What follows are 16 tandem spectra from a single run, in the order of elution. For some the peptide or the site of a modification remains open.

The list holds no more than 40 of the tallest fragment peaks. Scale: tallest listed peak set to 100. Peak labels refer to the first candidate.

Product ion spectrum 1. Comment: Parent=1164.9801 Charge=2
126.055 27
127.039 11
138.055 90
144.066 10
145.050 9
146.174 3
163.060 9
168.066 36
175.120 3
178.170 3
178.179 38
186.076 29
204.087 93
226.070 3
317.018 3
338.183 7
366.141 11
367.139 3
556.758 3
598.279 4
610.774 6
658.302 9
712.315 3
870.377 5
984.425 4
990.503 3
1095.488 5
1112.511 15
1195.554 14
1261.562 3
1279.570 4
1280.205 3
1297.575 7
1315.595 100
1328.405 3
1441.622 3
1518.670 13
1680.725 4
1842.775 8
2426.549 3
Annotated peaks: 175.120 -> y1, 338.183 -> y2, 712.315 -> y5, 870.377 -> y7, 984.425 -> y8, 138.055 -> oxonium HexNAc fragment, 144.066 -> oxonium HexNAc fragment, 168.066 -> oxonium HexNAc-2H2O, 186.076 -> oxonium HexNAc-H2O, 204.087 -> oxonium HexNAc, 366.141 -> oxonium HexHexNAc, 556.758 -> Y0^2+, 658.302 -> Y1^2+, 1112.511 -> Y0, 1315.595 -> Y1, 1518.670 -> Y2, 1680.725 -> Y3, 1842.775 -> Y4
Candidate: KN[Glycan:HexNAc2Hex5]ASNMEYR [fairly confident]
Mods: an N-glycan of composition HexNAc2Hex5 on N2
Mass error: +6.3 ppm
Cleavages seen: 5 of 8
Observed mass: 2327.946 Da

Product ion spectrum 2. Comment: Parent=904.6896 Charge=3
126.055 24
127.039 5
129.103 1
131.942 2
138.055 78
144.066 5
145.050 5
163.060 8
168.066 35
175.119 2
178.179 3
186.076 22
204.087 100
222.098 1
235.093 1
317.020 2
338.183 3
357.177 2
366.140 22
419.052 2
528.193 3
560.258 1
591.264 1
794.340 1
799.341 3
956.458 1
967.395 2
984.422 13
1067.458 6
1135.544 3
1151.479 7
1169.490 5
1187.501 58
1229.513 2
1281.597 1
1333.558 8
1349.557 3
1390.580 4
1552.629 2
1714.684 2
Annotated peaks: 175.119 -> y1, 338.183 -> y2, 799.341 -> y6, 138.055 -> oxonium HexNAc fragment, 144.066 -> oxonium HexNAc fragment, 168.066 -> oxonium HexNAc-2H2O, 186.076 -> oxonium HexNAc-H2O, 204.087 -> oxonium HexNAc, 366.140 -> oxonium HexHexNAc, 528.193 -> oxonium Hex2HexNAc, 984.422 -> Y0, 1187.501 -> Y1, 1333.558 -> Y1+Fuc, 1390.580 -> Y2, 1552.629 -> Y3, 1714.684 -> Y4
Candidate: NASNMEYR plus an N-glycan near 1728 Da; its composition is open [fairly confident]
Observed mass: 2711.047 Da

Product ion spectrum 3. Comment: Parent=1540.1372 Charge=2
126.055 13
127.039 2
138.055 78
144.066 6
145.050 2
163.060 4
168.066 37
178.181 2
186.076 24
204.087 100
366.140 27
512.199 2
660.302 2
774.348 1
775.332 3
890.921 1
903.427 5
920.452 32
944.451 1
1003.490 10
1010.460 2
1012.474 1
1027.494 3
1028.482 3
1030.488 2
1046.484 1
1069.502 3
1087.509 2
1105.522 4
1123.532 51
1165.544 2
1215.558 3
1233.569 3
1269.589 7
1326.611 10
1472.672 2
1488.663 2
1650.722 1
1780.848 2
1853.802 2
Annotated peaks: 660.302 -> b6, 774.348 -> b7, 138.055 -> oxonium HexNAc fragment, 144.066 -> oxonium HexNAc fragment, 168.066 -> oxonium HexNAc-2H2O, 186.076 -> oxonium HexNAc-H2O, 204.087 -> oxonium HexNAc, 366.140 -> oxonium HexHexNAc, 512.199 -> oxonium HexHexNAcFuc, 920.452 -> Y0, 1123.532 -> Y1, 1269.589 -> Y1+Fuc, 1326.611 -> Y2, 1472.672 -> Y2+Fuc, 1488.663 -> Y3, 1650.722 -> Y4
Candidate: LSVEC[Carbamidomethyl]ANK with an N-glycan of about 2159 Da, composition not settled [fairly confident]
Observed mass: 3078.260 Da

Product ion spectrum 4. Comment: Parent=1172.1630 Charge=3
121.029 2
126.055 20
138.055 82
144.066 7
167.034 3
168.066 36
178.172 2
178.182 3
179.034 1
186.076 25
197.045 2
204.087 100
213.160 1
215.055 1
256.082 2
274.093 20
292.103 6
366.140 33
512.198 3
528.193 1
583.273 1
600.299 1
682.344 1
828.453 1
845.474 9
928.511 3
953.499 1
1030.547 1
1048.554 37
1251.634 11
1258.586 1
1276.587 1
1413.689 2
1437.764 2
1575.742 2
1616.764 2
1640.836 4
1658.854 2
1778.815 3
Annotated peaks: no ion series assigned
Candidate: no peptide assigned
Observed mass: 3513.467 Da

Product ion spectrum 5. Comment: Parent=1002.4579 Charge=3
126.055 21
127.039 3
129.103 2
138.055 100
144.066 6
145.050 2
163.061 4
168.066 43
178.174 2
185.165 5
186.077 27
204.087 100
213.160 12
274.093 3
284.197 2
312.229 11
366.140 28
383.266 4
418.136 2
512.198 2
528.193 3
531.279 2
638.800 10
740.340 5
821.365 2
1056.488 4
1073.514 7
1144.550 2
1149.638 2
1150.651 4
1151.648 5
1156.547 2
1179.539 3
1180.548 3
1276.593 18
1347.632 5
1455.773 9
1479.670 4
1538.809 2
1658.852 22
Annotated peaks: 1073.514 -> y10, 1144.550 -> y11, 213.160 -> b2, 312.229 -> b3, 383.266 -> b4, 129.103 -> y1-H2O, 1056.488 -> y10-NH3, 185.165 -> a2, 138.055 -> oxonium HexNAc fragment, 144.066 -> oxonium HexNAc fragment, 168.066 -> oxonium HexNAc-2H2O, 186.077 -> oxonium HexNAc-H2O, 204.087 -> oxonium HexNAc, 366.140 -> oxonium HexHexNAc, 512.198 -> oxonium HexHexNAcFuc, 528.193 -> oxonium Hex2HexNAc, 1455.773 -> Y0, 1658.852 -> Y1, 284.197 -> internal-LVA
Candidate: VLVAPPSEEANTTK, glycosylated (about 1550 Da of glycan, composition uncertain) [fairly confident]
Observed mass: 3004.352 Da

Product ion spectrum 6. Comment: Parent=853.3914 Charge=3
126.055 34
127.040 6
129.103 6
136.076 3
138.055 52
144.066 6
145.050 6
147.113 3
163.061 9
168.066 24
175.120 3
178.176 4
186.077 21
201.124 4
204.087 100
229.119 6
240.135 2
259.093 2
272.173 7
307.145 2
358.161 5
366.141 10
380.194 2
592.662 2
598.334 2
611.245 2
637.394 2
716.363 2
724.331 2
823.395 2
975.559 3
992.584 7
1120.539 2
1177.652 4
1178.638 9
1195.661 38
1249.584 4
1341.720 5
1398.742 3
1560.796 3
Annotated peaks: 147.113 -> y1, 637.394 -> y5, 129.103 -> y1-H2O, 716.363 -> b6-NH3, 138.055 -> oxonium HexNAc fragment, 144.066 -> oxonium HexNAc fragment, 168.066 -> oxonium HexNAc-2H2O, 186.077 -> oxonium HexNAc-H2O, 204.087 -> oxonium HexNAc, 366.141 -> oxonium HexHexNAc, 598.334 -> Y1^2+, 992.584 -> Y0, 1195.661 -> Y1, 1341.720 -> Y1+Fuc, 1398.742 -> Y2, 1560.796 -> Y3, 136.076 -> Y immonium
Candidate: QNITYLLK carrying about 1566 Da of N-glycan of unsettled composition [fairly confident]
Observed mass: 2557.152 Da

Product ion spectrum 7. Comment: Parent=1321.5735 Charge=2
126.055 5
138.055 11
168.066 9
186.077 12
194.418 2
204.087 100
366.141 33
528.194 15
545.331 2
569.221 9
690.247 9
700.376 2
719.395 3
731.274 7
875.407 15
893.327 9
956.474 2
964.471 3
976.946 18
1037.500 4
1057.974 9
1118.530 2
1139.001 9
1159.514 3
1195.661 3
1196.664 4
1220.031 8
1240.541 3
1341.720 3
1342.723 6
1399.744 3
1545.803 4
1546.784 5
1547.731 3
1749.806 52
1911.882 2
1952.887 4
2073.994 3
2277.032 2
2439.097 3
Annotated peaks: no ion series assigned
Candidate: none found
Observed mass: 2641.132 Da

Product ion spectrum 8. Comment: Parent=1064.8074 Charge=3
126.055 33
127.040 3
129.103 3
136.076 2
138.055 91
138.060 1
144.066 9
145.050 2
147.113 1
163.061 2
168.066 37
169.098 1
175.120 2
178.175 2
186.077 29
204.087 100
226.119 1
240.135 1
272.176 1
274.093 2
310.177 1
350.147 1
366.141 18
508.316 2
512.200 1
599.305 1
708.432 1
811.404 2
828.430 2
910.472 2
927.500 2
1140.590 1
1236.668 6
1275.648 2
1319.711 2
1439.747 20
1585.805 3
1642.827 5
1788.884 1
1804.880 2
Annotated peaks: 147.113 -> y1, 310.177 -> y2, 508.316 -> y4, 708.432 -> y6, 828.430 -> b7, 927.500 -> b8, 129.103 -> y1-H2O, 811.404 -> b7-NH3, 910.472 -> b8-NH3, 272.176 -> a2, 138.055 -> oxonium HexNAc fragment, 144.066 -> oxonium HexNAc fragment, 168.066 -> oxonium HexNAc-2H2O, 186.077 -> oxonium HexNAc-H2O, 204.087 -> oxonium HexNAc, 366.141 -> oxonium HexHexNAc, 512.200 -> oxonium HexHexNAcFuc, 1236.668 -> Y0, 1439.747 -> Y1, 1585.805 -> Y1+Fuc, 1642.827 -> Y2, 1788.884 -> Y2+Fuc, 1804.880 -> Y3, 136.076 -> Y immonium
Candidate: WINDTVVVYK plus an N-glycan near 1956 Da; its composition is open [fairly confident]
Observed mass: 3191.400 Da

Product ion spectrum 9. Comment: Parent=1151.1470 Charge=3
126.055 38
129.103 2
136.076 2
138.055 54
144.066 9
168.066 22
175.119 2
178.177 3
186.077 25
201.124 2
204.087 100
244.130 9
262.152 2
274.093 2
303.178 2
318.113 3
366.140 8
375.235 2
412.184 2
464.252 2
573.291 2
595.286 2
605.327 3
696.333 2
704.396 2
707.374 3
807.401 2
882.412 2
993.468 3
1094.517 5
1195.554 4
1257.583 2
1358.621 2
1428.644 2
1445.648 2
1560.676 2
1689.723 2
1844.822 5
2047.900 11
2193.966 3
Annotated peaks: 175.119 -> y1, 262.152 -> y2, 375.235 -> y3, 605.327 -> y5, 704.396 -> y6, 993.468 -> y8, 1094.517 -> y9, 1257.583 -> y10, 1428.644 -> y12, 318.113 -> b3, 244.130 -> y4-NH3^2+, 138.055 -> oxonium HexNAc fragment, 144.066 -> oxonium HexNAc fragment, 168.066 -> oxonium HexNAc-2H2O, 186.077 -> oxonium HexNAc-H2O, 204.087 -> oxonium HexNAc, 366.140 -> oxonium HexHexNAc, 1844.822 -> Y0, 2047.900 -> Y1, 2193.966 -> Y1+Fuc, 201.124 -> internal-VT, 136.076 -> Y immonium
Candidate: DAMVGNYTC[Carbamidomethyl]EVTELSR, glycosylated (about 1607 Da of glycan, composition uncertain) [fairly confident]
Observed mass: 3450.419 Da

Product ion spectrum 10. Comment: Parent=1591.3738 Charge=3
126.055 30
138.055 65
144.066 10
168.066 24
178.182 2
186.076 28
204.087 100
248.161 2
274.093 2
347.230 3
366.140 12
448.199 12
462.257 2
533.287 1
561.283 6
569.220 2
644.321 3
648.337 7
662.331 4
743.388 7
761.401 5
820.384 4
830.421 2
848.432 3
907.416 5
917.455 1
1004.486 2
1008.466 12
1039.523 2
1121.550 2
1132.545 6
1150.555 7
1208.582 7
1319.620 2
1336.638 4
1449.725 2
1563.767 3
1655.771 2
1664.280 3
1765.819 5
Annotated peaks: 248.161 -> y2, 347.230 -> y3, 462.257 -> y4, 648.337 -> y5, 820.384 -> y7, 907.416 -> y8, 1008.466 -> y9, 1121.550 -> y10, 1208.582 -> y11, 1336.638 -> y12, 1449.725 -> y13, 1563.767 -> y14, 448.199 -> b3, 561.283 -> b4, 662.331 -> b5, 761.401 -> b6, 848.432 -> b7, 1150.555 -> b10, 1319.620 -> y12-NH3, 644.321 -> b5-H2O, 743.388 -> b6-H2O, 830.421 -> b7-H2O, 917.455 -> b8-H2O, 1004.486 -> b9-H2O, 1132.545 -> b10-H2O, 533.287 -> a4, 138.055 -> oxonium HexNAc fragment, 144.066 -> oxonium HexNAc fragment, 168.066 -> oxonium HexNAc-2H2O, 186.076 -> oxonium HexNAc-H2O, 204.087 -> oxonium HexNAc, 366.140 -> oxonium HexHexNAc, 1664.280 -> Y0^2+, 1765.819 -> Y1^2+
Candidate: FYHITVSSSQPNSSNDNIQSITSGDWDVTK with an N-glycan of about 1445 Da, composition not settled [fairly confident]
Observed mass: 4771.100 Da

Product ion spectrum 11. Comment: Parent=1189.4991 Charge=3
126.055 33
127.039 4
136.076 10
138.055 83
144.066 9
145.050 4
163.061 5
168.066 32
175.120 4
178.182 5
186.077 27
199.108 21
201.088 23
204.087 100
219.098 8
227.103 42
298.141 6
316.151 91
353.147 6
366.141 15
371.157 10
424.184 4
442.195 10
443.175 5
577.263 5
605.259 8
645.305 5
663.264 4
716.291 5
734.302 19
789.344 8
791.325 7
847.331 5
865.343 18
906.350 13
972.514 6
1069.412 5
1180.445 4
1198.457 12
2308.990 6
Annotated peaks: no ion series assigned
Candidate: not identified
Observed mass: 3565.475 Da

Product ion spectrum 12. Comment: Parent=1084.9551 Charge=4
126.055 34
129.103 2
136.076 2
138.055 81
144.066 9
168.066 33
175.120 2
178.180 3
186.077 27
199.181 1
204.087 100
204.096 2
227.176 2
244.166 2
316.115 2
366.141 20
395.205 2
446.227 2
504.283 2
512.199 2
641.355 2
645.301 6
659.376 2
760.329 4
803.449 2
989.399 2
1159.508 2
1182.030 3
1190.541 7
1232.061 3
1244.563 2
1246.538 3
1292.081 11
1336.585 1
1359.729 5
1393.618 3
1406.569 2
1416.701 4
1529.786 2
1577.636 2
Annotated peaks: 175.120 -> y1, 395.205 -> y3, 645.301 -> y5, 760.329 -> y6, 989.399 -> y8, 1159.508 -> y10, 1246.538 -> y11, 1406.569 -> y12, 1577.636 -> y14, 504.283 -> b4, 803.449 -> b6, 138.055 -> oxonium HexNAc fragment, 144.066 -> oxonium HexNAc fragment, 168.066 -> oxonium HexNAc-2H2O, 186.077 -> oxonium HexNAc-H2O, 204.087 -> oxonium HexNAc, 366.141 -> oxonium HexHexNAc, 512.199 -> oxonium HexHexNAcFuc, 1190.541 -> Y0^2+, 1292.081 -> Y1^2+, 1393.618 -> Y2^2+, 136.076 -> Y immonium
Candidate: FKLDWLGNC[Carbamidomethyl]SGLNDDSYGYR with an N-glycan of about 1956 Da, composition not settled, taking the precursor as the M+1 isotope peak [fairly confident]
Observed mass: 4335.791 Da

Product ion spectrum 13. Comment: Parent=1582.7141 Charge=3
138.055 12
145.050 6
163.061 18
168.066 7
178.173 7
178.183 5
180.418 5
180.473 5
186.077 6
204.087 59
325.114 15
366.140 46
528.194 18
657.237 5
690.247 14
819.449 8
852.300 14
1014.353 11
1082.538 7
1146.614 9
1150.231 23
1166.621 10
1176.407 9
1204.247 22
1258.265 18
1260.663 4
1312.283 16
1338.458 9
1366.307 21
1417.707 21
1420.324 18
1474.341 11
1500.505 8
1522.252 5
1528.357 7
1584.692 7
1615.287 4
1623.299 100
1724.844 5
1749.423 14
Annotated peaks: no ion series assigned
Candidate: no reliable match
Observed mass: 4745.120 Da

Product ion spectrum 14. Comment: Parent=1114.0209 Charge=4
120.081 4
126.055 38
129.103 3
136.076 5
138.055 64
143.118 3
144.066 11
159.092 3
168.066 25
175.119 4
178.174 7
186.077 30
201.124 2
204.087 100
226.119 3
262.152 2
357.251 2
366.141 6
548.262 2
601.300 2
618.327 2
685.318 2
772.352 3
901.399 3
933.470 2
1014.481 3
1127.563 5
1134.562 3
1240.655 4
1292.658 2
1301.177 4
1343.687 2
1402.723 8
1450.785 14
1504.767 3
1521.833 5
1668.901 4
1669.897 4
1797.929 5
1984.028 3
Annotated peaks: 175.119 -> y1, 548.262 -> y5, 685.318 -> y6, 772.352 -> y7, 901.399 -> y8, 1014.481 -> y9, 1127.563 -> y10, 1240.655 -> y11, 1450.785 -> y13, 1521.833 -> y14, 1668.901 -> y15, 1797.929 -> y16, 1984.028 -> y18, 618.327 -> b6, 933.470 -> b9, 226.119 -> b3-H2O, 601.300 -> b6-NH3, 1134.562 -> b11-NH3, 1343.687 -> b13-H2O, 138.055 -> oxonium HexNAc fragment, 144.066 -> oxonium HexNAc fragment, 168.066 -> oxonium HexNAc-2H2O, 186.077 -> oxonium HexNAc-H2O, 204.087 -> oxonium HexNAc, 366.141 -> oxonium HexHexNAc, 1301.177 -> Y0^2+, 1402.723 -> Y1^2+, 201.124 -> internal-LS, 120.081 -> F immonium, 1669.897 -> y15 M+1
Candidate: ATAFNLSVEFAPIILLESHC[Carbamidomethyl]AAAR carrying about 1851 Da of N-glycan of unsettled composition, taking the precursor as the M+1 isotope peak [fairly confident]
Observed mass: 4452.054 Da

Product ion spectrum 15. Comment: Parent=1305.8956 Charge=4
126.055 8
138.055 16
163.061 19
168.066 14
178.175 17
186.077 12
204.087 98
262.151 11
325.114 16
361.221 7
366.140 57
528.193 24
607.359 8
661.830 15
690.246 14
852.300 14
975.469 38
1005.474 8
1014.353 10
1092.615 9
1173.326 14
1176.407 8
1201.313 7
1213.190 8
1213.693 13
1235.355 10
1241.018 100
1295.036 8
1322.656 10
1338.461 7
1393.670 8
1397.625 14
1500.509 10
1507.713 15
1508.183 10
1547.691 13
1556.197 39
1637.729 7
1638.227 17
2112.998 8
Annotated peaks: no ion series assigned
Candidate: none found
Observed mass: 5219.553 Da

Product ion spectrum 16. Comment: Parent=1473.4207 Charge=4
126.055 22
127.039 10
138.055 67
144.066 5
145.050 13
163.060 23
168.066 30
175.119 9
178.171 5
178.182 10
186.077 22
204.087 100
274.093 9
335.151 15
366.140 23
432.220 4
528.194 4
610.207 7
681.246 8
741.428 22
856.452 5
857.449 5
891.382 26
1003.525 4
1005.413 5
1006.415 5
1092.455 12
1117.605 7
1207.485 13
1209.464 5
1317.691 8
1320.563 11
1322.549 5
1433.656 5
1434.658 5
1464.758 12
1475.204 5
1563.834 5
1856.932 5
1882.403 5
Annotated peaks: no ion series assigned
Candidate: no confident match
Observed mass: 5889.654 Da

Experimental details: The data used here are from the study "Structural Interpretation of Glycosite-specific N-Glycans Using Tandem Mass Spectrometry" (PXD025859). Proteins were proteolysed with trypsin. Acquired on Orbitrap Fusion Lumos with HCD.